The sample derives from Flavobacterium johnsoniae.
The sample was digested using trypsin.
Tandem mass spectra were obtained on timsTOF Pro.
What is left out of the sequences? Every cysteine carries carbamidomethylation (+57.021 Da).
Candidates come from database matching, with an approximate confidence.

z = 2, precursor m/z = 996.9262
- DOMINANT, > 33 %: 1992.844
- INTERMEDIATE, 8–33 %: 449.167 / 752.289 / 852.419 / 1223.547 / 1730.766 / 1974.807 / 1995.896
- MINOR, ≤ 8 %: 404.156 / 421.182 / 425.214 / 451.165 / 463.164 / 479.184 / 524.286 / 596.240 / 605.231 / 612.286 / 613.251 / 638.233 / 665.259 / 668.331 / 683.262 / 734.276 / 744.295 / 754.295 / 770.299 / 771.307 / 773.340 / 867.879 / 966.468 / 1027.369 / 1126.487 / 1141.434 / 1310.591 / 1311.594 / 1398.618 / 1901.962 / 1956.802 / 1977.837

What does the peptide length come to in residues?
17 residues.

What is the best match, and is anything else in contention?
MMWFSSPCNPSGSVYSR
Estimated probability: 0.99

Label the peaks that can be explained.
425.214 y3
524.286 y4
668.331 y6
852.419 y8
966.468 y9
1126.487 y10
1223.547 y11
612.286 y11^2
1310.591 y12
1730.766 y15
449.167 b3
596.240 b4
683.262 b5
770.299 b6
1027.369 b8
1141.434 b9
665.259 b5-H2O
752.289 b6-H2O
1992.844 parent
1311.594 y12 isotope